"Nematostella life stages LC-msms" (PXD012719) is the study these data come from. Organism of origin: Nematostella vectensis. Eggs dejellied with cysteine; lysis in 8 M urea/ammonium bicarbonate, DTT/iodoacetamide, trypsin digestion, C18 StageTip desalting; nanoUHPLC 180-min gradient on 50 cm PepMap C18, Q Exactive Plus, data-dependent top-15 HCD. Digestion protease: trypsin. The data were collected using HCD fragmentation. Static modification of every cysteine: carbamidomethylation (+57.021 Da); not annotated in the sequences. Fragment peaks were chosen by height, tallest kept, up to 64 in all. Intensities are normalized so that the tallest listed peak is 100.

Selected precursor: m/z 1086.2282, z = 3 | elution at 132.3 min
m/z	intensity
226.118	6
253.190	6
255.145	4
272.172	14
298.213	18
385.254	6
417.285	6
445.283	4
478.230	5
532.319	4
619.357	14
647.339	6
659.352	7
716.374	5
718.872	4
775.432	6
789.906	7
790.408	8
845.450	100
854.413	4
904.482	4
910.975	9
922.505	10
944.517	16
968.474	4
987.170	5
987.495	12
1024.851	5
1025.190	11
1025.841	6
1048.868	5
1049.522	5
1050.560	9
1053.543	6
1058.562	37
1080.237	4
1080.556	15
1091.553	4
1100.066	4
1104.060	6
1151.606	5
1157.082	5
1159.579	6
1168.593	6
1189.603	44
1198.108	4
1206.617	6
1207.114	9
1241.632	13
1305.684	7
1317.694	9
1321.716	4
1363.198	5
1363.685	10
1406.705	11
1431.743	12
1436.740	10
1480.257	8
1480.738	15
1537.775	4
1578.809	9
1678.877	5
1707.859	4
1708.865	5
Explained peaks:
m/z 255.145: y2-NH3
m/z 272.172: y2
m/z 298.213: b3
m/z 385.254: y3
m/z 417.285: a4
m/z 445.283: b4
m/z 478.230: FSDK internal
m/z 532.319: b5
m/z 619.357: y5
m/z 647.339: b6
m/z 659.352: y11(2+)
m/z 716.374: y12(2+)
m/z 718.872: b13(2+)
m/z 775.432: b7
m/z 789.906: y13(2+)
m/z 790.408: y13(2+) M+1
m/z 845.450: y7
m/z 904.482: b8-H2O
m/z 910.975: y15(2+)
m/z 922.505: b8
m/z 944.517: y8
m/z 968.474: y16(2+)
m/z 1024.851: y26(3+)
m/z 1025.190: y26(3+) M+1
m/z 1050.560: b9
m/z 1053.543: y18(2+)
m/z 1058.562: y9
m/z 1080.237: precursor-H2O(3+)
m/z 1080.556: precursor-NH3(3+)
m/z 1091.553: b19-NH3(2+)
m/z 1100.066: b19(2+)
m/z 1104.060: y19(2+)
m/z 1151.606: b10
m/z 1157.082: b20(2+)
m/z 1159.579: y20-NH3(2+)
m/z 1189.603: y10
m/z 1198.108: b21-NH3(2+)
m/z 1206.617: b21(2+)
m/z 1207.114: b21(2+) M+1
m/z 1241.632: y21(2+)
m/z 1305.684: y22(2+)
m/z 1317.694: y11
m/z 1321.716: b12
m/z 1363.198: b24(2+)
m/z 1406.705: y24(2+)
m/z 1431.743: y12
m/z 1436.740: b13
m/z 1480.257: y25(2+)
m/z 1578.809: y13
m/z 1678.877: b15
m/z 1707.859: y14
m/z 1708.865: y14 M+1
Suggested sequence: LAIFSDKFQTGLDLEFNKMNVPESFLPR
Estimated probability: 0.99
Mods: none; Chemical formula: C150H230N36O43S; Share of listed intensity explained: 87%; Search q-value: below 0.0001; Neutral mass: 3255.663 Da; Order taken from the database: L1-A2, G11-L12, P22-E23, P27-R28